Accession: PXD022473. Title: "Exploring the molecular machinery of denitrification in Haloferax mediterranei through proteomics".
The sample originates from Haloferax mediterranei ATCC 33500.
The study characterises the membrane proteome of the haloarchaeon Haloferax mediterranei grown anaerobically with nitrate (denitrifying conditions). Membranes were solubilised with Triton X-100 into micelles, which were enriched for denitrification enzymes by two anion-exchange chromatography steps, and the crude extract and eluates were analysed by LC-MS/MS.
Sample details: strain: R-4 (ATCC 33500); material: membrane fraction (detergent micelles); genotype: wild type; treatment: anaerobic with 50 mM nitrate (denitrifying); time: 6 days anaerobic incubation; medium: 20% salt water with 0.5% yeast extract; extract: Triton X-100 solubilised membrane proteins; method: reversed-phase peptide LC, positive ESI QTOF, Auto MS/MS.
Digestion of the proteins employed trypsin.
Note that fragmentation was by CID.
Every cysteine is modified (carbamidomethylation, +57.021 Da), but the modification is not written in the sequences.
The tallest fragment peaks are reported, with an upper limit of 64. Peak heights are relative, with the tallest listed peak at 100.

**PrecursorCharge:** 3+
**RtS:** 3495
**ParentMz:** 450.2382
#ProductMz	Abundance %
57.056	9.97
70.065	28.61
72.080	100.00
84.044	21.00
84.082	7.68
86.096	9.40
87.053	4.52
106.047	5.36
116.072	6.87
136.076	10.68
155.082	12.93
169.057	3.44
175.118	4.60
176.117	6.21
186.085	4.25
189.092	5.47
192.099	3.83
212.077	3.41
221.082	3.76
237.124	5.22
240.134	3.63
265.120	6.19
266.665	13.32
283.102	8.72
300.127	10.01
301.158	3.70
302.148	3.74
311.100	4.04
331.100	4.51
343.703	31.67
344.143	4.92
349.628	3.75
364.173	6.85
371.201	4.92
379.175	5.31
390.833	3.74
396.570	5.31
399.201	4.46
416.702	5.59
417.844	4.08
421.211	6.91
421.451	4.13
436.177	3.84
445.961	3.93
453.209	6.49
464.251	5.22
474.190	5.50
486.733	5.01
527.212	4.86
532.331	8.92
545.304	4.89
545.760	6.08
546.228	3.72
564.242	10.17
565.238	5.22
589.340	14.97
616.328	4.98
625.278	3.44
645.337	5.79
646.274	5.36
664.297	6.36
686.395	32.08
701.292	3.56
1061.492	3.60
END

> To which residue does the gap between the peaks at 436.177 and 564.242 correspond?
The interval measures 128.065 and matches glutamine (Q), residue mass 128.059.

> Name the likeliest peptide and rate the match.
TYNGQVPGPFIR
Est. probability: 0.99

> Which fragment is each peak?
70.065 = imm(P), 72.080 = imm(V), 84.044 = imm(Q-NH3), 86.096 = imm(L/I), 87.053 = imm(N), 136.076 = imm(Y), 155.082 = internal-PG, 175.118 = y1, 186.085 = internal-GQ, 237.124 = a2, 265.120 = b2, 266.665 = y4++, 300.127 = internal-NGQ, 302.148 = internal-GPF, 343.703 = y6++, 399.201 = internal-PGPF, 436.177 = b4, 532.331 = y4, 546.228 = b5-H2O, 564.242 = b5, 589.340 = y5, 646.274 = b6-NH3, 686.395 = y6, 1061.492 = b10

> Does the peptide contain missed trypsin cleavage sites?
Missed sites: 0.

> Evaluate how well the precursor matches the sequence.
A theoretical m/z of 450.2385 puts the error at -0.6 ppm.